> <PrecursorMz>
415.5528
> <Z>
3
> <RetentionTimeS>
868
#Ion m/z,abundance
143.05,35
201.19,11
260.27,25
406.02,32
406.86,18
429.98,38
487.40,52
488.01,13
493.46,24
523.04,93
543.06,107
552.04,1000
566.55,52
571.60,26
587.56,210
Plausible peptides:
1) AAEDVNKQELK	almost certain
Modifications: none | Calculated monoisotopic mass: 1243.6408 Da | Matched intensity: 86% | Bond coverage: 5 of 10 | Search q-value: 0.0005
Matched peaks: 260.27: y2; 429.98: y7(2+); 487.40: y8(2+); 552.04: y9(2+); 587.56: y10(2+); 143.05: b2; 493.46: b9(2+); 543.06: y9-H2O(2+)

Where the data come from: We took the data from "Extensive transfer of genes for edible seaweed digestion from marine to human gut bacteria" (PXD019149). The sample was taken from Bacteroides thetaiotaomicron. The sample: strain: 3731. The proteins were cleaved with trypsin. Fragmentation: CID; instrument: LTQ Orbitrap Classic. MS2 resolution: low (0.5 m/z tolerance).